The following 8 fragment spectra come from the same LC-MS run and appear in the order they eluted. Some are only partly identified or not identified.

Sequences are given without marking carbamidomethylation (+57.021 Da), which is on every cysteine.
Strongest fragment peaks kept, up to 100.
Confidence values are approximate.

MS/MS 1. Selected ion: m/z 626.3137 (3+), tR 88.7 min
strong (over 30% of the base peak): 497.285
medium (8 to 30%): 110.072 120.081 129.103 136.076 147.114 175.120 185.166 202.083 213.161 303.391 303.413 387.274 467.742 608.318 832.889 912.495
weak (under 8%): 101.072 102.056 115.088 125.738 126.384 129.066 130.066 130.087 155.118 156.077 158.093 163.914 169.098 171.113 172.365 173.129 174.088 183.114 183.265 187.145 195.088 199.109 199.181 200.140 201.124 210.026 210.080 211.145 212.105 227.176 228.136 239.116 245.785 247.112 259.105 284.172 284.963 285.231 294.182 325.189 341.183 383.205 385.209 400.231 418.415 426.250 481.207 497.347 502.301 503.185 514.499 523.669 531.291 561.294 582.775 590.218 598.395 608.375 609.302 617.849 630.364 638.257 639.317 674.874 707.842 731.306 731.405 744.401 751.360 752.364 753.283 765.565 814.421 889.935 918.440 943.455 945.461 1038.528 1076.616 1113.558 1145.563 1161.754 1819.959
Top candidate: VLYSHLDDPANQDIVR and a sodium ion in place of a proton (+21.982 Da), position not fixed by the fragments
Estimated confidence: fairly high, 90%
Protein's organism: Drosophila melanogaster
Peak annotations: immonium Q 101.072, immonium H 110.072, immonium Y 136.076, y1-NH3 158.093, y1 175.120, a2 185.166, b2 213.161, y3 387.274, y4 502.301, internal HLD(na)D 503.185, y10 2+ 582.775, y5 630.364, y11 2+ 639.317, y12 2+ 707.842, y6 744.401, y13 2+ 751.360, y14 2+ 832.889, y8 912.495

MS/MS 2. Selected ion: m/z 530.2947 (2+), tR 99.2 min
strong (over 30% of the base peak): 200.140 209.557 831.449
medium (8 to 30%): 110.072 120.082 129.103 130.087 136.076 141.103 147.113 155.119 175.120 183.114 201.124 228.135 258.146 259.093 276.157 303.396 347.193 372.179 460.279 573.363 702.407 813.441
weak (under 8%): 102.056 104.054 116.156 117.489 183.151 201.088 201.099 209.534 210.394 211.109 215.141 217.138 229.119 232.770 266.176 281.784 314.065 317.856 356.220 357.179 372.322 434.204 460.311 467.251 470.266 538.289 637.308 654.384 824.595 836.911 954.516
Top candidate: NIEEILAEK with an M+1 precursor
Estimated confidence: high, 99%
Modified residues: none | Share of listed intensity explained: 52% | Residues whose order the peaks leave open: N1-I2
Peak annotations: immonium E 102.056, y1-H2O 129.103, y1-NH3 130.087, y1 147.113, a2 200.140, internal AE 201.088, b2-NH3 211.109, b2 228.135, y2-H2O 258.146, internal EE 259.093, y2 276.157, y3 347.193, internal EIL 356.220, b3 357.179, internal IEE 372.179, y4 460.279, y5 573.363, y6 702.407, y7-H2O 813.441, y7 831.449

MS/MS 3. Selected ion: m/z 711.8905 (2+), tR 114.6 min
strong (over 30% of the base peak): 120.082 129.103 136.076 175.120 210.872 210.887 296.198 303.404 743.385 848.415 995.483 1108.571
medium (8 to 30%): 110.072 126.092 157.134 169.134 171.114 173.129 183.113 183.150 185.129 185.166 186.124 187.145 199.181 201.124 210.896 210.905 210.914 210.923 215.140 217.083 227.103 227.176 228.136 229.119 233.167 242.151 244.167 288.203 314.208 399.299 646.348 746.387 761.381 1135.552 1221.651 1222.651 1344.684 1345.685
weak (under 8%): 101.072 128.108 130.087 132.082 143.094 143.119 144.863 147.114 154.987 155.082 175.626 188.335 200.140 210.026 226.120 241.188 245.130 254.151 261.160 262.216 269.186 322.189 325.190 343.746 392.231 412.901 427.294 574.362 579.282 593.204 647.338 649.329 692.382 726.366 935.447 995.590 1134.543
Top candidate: VTLLFSDEQTLR with an M+1 precursor
Estimated confidence: high, 99%
Modified residues: none | Share of listed intensity explained: 38% | Protein's organism: Drosophila melanogaster | Residues whose order the peaks leave open: V1-T2, E8-T10
Peak annotations: immonium Q 101.072, immonium F 120.082, a2 173.129, y1 175.120, b2-H2O 183.113, b2 201.124, y2 288.203, b3-H2O 296.198, b3 314.208, a4 399.299, b4 427.294, b5 574.362, y5 646.348, y6 761.381, y7 848.415, y8 995.483, y9 1108.571, y10 1221.651, y10 13C 1222.651

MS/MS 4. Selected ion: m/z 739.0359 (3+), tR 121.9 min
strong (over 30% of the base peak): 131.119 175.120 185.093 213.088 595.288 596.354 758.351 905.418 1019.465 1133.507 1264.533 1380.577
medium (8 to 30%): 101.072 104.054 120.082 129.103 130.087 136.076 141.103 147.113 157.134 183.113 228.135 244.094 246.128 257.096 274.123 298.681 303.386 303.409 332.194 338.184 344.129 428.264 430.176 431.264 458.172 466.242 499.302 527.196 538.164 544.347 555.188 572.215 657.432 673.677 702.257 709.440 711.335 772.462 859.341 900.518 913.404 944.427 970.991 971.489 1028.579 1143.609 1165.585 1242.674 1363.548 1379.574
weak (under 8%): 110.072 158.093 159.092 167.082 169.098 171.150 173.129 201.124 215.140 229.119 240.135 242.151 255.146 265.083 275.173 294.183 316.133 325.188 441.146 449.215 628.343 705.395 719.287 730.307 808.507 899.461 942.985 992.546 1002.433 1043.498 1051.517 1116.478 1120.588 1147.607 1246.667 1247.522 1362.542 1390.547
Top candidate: unassigned

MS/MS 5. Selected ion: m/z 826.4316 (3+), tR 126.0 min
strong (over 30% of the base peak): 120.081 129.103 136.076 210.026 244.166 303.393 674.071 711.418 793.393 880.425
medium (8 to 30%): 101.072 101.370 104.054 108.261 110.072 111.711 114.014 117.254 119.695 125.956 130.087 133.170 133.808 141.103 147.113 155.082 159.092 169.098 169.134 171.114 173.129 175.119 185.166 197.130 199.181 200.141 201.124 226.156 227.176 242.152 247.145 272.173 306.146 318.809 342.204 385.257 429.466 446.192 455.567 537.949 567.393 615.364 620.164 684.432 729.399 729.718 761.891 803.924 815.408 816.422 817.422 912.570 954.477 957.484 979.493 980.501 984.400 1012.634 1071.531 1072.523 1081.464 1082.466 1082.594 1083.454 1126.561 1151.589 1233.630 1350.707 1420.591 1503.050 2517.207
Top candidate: AAYLTYRDPVTVFVSPGM(ox)TFPK with an M+1 precursor
Estimated confidence: fairly high, 85%
Close rivals: another sequence or form (very low, 15%)
Modified residues: oxidation on M18 | Share of listed intensity explained: 32% | Residues whose order the peaks leave open: A1-Y3, L4-D8, P9-V12, P16-F20
Peak annotations: immonium M 104.054, immonium F 120.081, y1-H2O 129.103, y1-NH3 130.087, immonium Y 136.076, y1 147.113, y2-H2O 226.156, y2 244.166, b3 306.146, y7-CH4SO 729.399, y7 793.393, y8-CH4SO 816.422, y8-CH4SO 13C 817.422, y8 880.425, b8 954.477, y9 979.493, y9 13C 980.501, y10 1126.561, b11-H2O 1233.630, b12 1350.707

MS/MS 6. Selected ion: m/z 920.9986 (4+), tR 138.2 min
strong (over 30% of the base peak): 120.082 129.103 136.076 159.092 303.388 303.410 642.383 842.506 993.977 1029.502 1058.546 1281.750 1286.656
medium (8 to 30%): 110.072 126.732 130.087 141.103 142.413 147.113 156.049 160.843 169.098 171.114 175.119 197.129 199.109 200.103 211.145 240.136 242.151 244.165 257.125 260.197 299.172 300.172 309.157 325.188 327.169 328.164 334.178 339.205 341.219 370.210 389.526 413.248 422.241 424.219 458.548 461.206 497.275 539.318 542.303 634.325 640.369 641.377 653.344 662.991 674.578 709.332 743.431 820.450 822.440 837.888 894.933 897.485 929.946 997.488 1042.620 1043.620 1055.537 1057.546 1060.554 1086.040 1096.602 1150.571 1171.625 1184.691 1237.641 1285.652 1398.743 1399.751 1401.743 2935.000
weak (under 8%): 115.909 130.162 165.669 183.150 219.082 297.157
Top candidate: AM(ox)MADKDGYNHPLTLLAAGAIAGVPAASLVTPADVIK with an M+2 precursor
Estimated confidence: medium, 80%
Close rivals: AMM(ox)ADKDGYNHPLTLLAAGAIAGVPAASLVTPADVIK with an M+2 precursor (very low, 10%)
The doubt is over which residue is modified.
Peak annotations for the leading candidate: immonium H 110.072, y1-H2O 129.103, y1-NH3 130.087, immonium Y 136.076, y1 147.113, internal AAG 200.103, b2 219.082, internal PAA 240.136, internal GAI 242.151, y2 260.197, internal AGVP 325.188, internal PAAS 327.169, internal VPAA 339.205, internal IAGV 341.219, internal PAASLV 539.318, y13 2+ 641.377, y6 642.383, b19 3+ 662.991, y7 743.431, b15 2+ 837.888, y8 842.506, b17 2+ 929.946, b19 2+ 993.977, b20 2+ 1029.502, y10 1042.620, y10 13C 1043.620, b21 2+ 1086.040, y12 1184.691, y13 1281.750

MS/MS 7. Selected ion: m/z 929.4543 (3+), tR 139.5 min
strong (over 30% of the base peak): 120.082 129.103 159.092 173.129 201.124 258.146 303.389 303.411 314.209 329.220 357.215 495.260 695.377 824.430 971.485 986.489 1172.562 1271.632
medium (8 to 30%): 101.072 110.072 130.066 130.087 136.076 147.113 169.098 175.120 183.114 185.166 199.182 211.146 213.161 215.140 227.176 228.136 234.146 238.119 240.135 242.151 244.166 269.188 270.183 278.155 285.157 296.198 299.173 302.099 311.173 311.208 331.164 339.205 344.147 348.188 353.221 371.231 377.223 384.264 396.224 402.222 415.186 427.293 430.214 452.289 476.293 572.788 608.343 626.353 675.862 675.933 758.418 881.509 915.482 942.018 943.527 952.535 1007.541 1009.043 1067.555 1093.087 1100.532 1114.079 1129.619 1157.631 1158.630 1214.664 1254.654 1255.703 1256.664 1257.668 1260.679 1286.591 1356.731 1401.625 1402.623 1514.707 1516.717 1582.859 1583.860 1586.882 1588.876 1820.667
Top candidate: KTEGPISSADWVLDDAEFESLFNSK with an M+1 precursor
Estimated confidence: high, 99%
Modified residues: none | Share of listed intensity explained: 30% | Protein's organism: Drosophila melanogaster | Residues whose order the peaks leave open: K1-I6, S7-D10, D15-A16, F18-E19
Peak annotations: immonium F 120.082, y1-H2O 129.103, y1-NH3 130.087, y1 147.113, immonium W 159.092, y2 234.146, internal DDA 302.099, y3-NH3 331.164, internal LDD 344.147, y3 348.188, internal LDDA 415.186, y4 495.260, y5 608.343, b6 626.353, y6 695.377, y8 971.485, b10 986.489, y9 1100.532, b11 1172.562, b12 1271.632, y11 1286.591, y12 1401.625, y12 13C 1402.623, y13 1514.707

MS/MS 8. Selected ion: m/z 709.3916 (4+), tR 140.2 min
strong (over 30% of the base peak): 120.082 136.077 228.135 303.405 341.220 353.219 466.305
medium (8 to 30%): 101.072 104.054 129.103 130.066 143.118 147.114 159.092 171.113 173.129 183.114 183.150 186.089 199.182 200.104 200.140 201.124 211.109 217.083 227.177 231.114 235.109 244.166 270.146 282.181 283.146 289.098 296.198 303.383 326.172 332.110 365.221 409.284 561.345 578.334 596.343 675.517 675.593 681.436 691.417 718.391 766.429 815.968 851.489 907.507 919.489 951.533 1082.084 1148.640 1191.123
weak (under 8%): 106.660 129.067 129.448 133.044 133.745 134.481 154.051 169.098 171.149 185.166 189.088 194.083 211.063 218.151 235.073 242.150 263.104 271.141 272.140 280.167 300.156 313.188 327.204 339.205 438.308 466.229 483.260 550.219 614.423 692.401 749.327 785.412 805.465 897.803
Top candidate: LNLLSEDFAQAVAAQLTKDDKPVFAK with an M+2 precursor
Estimated confidence: high, 98%
Modified residues: none | Share of listed intensity explained: 36% | Protein's organism: Drosophila melanogaster | Residues whose order the peaks leave open: L1-N2, L4-E6, F8-Q10, A13-L16, T17-K18, D19-K21, P22-V23
Peak annotations: immonium Q 101.072, immonium F 120.082, y1-H2O 129.103, y1 147.114, y3 2+ 183.114, a2 200.140, y2-NH3 201.124, b2-NH3 211.109, y2 218.151, b2 228.135, internal AVA 242.150, internal AQA 271.141, internal AQL 313.188, internal SED 332.110, b3 341.220, y3 365.221, y5 561.345, y14 2+ 766.429, b7 785.412, y15 2+ 815.968, y16 2+ 851.489, y8 919.489, y20 2+ 1082.084, y10 1148.640

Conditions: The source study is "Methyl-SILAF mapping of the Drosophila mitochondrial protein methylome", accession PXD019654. The sample originates from Drosophila melanogaster. The proteins had been digested by trypsin. Fragmented by HCD.